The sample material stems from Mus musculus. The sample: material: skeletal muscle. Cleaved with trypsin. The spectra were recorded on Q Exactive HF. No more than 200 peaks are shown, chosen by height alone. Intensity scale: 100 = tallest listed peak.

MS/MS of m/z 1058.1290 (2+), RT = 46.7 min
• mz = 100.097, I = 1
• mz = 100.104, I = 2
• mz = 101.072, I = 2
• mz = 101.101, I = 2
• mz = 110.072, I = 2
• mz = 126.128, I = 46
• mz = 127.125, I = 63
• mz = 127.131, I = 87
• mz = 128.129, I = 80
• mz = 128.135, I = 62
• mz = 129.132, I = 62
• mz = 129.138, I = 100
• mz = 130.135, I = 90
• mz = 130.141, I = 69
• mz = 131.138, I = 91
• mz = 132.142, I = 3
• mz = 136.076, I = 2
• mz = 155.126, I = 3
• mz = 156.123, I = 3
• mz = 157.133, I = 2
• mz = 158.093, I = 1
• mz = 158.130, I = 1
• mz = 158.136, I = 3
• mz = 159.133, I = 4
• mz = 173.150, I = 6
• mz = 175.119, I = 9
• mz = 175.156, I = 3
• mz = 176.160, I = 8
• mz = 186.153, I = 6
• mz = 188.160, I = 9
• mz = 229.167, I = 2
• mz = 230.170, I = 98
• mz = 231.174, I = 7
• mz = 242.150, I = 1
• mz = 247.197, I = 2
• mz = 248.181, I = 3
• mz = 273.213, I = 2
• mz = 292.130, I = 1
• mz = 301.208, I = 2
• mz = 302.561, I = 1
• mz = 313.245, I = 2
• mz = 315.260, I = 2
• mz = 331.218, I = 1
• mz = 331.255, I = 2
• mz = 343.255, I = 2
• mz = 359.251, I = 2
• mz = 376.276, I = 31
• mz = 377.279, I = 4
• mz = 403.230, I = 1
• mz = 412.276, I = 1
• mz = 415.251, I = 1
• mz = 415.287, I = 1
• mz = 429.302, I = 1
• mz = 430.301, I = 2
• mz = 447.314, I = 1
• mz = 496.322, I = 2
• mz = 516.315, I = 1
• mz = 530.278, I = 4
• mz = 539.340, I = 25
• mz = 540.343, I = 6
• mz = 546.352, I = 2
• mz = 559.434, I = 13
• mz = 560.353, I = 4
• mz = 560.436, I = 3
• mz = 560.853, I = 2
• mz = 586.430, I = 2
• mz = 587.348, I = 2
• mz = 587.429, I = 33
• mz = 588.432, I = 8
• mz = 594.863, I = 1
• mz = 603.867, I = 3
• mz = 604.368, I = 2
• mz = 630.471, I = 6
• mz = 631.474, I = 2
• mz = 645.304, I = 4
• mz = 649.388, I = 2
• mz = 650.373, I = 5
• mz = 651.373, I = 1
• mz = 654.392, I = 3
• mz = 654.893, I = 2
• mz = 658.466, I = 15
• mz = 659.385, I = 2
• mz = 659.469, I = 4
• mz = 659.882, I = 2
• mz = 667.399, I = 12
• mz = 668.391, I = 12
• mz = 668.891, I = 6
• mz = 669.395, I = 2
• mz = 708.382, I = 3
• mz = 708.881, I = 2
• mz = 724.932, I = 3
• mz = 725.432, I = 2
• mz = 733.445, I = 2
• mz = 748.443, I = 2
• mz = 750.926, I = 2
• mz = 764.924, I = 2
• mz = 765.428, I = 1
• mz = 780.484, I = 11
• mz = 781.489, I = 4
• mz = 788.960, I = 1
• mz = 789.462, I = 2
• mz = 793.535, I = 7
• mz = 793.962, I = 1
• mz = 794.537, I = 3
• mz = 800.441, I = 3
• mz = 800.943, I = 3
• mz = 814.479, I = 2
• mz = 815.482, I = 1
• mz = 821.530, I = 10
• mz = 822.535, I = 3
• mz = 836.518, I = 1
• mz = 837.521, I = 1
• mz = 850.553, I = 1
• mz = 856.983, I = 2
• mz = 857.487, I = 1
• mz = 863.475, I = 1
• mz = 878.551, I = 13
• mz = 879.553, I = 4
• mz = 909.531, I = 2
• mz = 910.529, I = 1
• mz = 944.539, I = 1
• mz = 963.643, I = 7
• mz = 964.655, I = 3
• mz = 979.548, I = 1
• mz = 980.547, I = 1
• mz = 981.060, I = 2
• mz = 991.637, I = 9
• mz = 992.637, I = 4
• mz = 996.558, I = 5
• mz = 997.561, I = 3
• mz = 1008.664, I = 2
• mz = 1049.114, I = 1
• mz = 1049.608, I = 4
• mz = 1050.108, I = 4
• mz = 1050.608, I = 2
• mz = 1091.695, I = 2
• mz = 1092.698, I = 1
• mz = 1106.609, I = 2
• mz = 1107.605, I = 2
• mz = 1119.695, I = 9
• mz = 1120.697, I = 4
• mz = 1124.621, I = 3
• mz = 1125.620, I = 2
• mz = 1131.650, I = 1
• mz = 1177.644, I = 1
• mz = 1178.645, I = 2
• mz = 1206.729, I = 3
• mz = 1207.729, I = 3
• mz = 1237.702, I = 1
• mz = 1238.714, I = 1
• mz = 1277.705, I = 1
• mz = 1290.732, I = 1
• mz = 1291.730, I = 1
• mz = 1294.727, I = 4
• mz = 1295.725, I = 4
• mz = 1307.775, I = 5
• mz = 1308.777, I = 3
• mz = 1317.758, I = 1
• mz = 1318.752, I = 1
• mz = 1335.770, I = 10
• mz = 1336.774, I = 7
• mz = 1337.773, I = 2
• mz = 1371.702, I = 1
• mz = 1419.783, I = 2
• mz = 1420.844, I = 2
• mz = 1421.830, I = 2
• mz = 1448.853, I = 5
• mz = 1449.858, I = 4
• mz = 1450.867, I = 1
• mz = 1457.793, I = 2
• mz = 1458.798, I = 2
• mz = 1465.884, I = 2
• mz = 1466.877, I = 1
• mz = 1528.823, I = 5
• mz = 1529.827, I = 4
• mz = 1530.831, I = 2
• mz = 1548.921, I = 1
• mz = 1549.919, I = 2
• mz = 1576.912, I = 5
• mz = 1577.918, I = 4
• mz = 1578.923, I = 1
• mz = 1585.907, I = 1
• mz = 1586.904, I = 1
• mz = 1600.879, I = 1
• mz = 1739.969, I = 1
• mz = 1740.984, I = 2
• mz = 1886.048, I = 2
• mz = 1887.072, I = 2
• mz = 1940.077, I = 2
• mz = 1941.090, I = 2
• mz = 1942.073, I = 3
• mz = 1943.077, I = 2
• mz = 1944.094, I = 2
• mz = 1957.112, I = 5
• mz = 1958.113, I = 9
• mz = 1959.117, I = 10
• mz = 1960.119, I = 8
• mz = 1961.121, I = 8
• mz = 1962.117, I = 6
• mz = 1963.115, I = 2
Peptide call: [+229.1629]-K[+229.1629]AYGLQSELQYK[+229.1629] [99%]
Molecular formula: C89[13C]12H162N19[15N]3O26
Bonds covered: 11 of 11
Protein match: Nebulin-related-anchoring protein (Nrap, Q80XB4)
Organism: Mus musculus
Precursor neutral mass: 2114.243 Da
Order not fixed by the main ion series: none
Ion assignments: 129.138: reporter | 230.170: tag ion | 131.138: reporter | 130.135: reporter | 127.131: reporter | 128.129: reporter | 130.141: reporter | 127.125: reporter | 128.135: reporter | 129.132: reporter | 126.128: reporter | 587.429: b1 | 376.276: y1 | 539.340: y2 | 658.466: b2 | 559.434: a1 | 878.551: b4 | 667.399: y3 | 668.391: b8++ | 780.484: y4 | 821.530: b3 | 1335.770: b8 | 1119.695: b6 | 991.637: b5 | 588.432: b1 M+1 | 963.643: a5 | 793.535: a3 | 1336.774: b8 M+1 | 231.174: tag ion M+1 | 540.343: y2 M+1 | 630.471: a2 | 668.891: b8++ M+1 | 996.558: y6 | 1528.823: y11 | 1448.853: b9 | 1307.775: a8 | 1576.912: b10 | 650.373: y3-NH3 | 1577.918: b10 M+1 | 1049.608: parent-NH3++ | 377.279: y1 M+1 | 1120.697: b6 M+1 | 1294.727: y9 | 560.353: b6++ | 1529.827: y11 M+1 | 992.637: b5 M+1 | 879.553: b4 M+1 | 1449.858: b9 M+1 | 1050.108: parent-NH3++ M+1 | 659.469: b2 M+1 | 781.489: y4 M+1 | 1295.725: y9 M+1 | 822.535: b3 M+1 | 1308.777: a8 M+1 | 1124.621: y7 | 603.867: b7++ | 724.932: b9++ | 794.537: a3 M+1 | 1206.729: b7 | 560.436: a1 M+1 | 964.655: a5 M+1 | 997.561: y6 M+1 | 132.142: reporter M+1 | 1207.729: b7 M+1 | 659.882: b8-NH3++ | 1091.695: a6 | 1458.798: y10 M+1 | 1107.605: y7-H2O M+1 | 1457.793: y10 | 909.531: y5 | 631.474: a2 M+1 | 604.368: b7++ M+1 | 649.388: y3-H2O | 725.432: b9++ M+1 | 1740.984: b11 M+1 | 1050.608: parent-NH3++ M+2 | 789.462: b10++ M+1 | 1106.609: y7-H2O | 1337.773: b8 M+2 | 359.251: y1-NH3 | 659.385: b8-H2O++ | 669.395: b8++ M+2 | 136.076: Y immonium | 560.853: b6++ M+1 | 1549.919: a10 M+1 | 1530.831: y11 M+2 | 101.072: Q immonium | 1125.620: y7 M+1 | 910.529: y5 M+1 | 788.960: b10++ | 1578.923: b10 M+2 | 1548.921: a10 | 651.373: y3-NH3 M+1 | 1318.752: b8-NH3 | 594.863: b7-H2O++ | 1317.758: b8-H2O | 1238.714: y8 M+1 | 1049.114: parent-H2O++ | 1237.702: y8 | 242.150: int LQ | 1450.867: b9 M+2 | 1277.705: y9-NH3 | 1092.698: a6 M+1 | 1739.969: b11 | 850.553: a4 | 292.130: int QY